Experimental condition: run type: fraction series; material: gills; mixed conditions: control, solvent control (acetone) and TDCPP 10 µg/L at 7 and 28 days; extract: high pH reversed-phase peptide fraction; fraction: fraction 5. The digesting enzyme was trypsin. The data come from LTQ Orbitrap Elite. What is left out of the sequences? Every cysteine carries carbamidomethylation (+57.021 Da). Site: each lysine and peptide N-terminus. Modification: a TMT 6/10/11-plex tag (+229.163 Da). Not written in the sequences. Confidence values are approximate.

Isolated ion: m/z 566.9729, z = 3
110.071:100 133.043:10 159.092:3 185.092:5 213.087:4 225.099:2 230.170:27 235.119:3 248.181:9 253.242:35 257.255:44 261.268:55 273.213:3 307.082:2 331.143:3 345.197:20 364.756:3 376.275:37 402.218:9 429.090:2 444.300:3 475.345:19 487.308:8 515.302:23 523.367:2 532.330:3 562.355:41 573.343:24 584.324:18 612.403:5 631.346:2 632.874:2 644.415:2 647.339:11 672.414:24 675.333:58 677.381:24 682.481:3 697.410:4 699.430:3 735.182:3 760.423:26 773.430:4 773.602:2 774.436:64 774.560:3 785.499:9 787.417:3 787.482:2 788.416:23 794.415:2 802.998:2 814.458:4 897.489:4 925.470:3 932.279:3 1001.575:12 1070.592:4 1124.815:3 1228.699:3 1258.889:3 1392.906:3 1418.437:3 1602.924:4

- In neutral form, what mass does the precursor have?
  Mass (neutral) 1697.897 Da, computed as (m/z − 1.00728) × 3.

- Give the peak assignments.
  110.071 = imm(H), 133.043 = imm(C(cam)), 159.092 = imm(W), 185.092 = int(PD-CO), 213.087 = int(PD), 230.170 = intact tag, 235.119 = int(HP), 331.143 = int(GIC), 345.197 = b1, 376.275 = y1, 402.218 = b2, 487.308 = a3, 515.302 = b3, 562.355 = y2, 647.339 = a4, 675.333 = b4, 677.381 = y3, 760.423 = a5, 774.436 = y4, 788.416 = b5, 925.470 = b6

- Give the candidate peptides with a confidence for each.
  N[+0.9840]GICLHPDWK
Reliability: very strong
Other contenders: none found

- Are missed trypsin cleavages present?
  None present.

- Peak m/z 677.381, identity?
  The m/z 677.381 peak is y3, meaning the last 3 residues (DWK), charge 1+.

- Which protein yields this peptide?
  CUB domain-containing protein (MGAL_10B092198, A0A8B6EFL6), residues 667 to 676.